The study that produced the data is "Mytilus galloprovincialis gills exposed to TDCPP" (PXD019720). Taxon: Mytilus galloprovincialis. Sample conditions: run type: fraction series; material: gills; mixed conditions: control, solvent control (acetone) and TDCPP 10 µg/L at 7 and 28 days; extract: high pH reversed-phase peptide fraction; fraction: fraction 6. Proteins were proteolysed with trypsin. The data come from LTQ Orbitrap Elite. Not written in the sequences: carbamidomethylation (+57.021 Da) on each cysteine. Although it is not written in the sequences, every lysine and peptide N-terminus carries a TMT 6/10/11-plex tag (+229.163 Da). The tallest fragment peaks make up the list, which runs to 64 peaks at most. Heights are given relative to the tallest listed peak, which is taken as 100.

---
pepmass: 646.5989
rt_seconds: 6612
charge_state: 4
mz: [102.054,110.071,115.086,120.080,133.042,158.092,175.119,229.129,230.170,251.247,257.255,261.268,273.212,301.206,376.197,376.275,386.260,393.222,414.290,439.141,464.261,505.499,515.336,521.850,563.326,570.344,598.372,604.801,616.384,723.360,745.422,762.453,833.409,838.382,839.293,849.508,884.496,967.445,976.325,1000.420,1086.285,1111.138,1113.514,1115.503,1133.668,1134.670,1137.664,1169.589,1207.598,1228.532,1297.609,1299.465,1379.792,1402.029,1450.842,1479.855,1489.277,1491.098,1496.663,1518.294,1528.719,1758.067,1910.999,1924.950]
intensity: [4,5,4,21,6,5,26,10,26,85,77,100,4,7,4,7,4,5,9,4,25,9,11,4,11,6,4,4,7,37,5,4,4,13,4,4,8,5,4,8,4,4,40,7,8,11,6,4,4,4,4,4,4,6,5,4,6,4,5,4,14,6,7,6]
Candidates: {"ALTTERPKDFQDCVAFAR": "secure, 99%"}
Formula: C108[13C]8H185N29[15N]2O33S | Calculated monoisotopic mass: 2582.3681 Da | Precursor error: -0.6 ppm | Explained intensity: 40% | Bond coverage: 13 of 17 | Protein's organism: Mytilus galloprovincialis | Precursor neutral mass: 2582.366 Da | Residues whose order the peaks leave open: R6-K8, F10-Q11, F16-A17
Peaks accounted for: 1113.51: y9, 723.36: y6, 230.17: tag ion, 175.12: y1, 464.26: y4, 120.08: imm(F), 838.38: y7, 515.34: b3, 563.33: y5, 229.13: y2-NH3, 414.29: b2, 884.50: b6-NH3, 301.21: b1, 616.38: b4, 570.34: int(PKD), 133.04: imm(C(cam)), 393.22: y3, 745.42: b5, 158.09: y1-NH3, 376.20: y3-NH3, 1228.53: y10, 102.05: imm(E), 598.37: b4-H2O, 833.41: y12-NH3++, 273.21: a1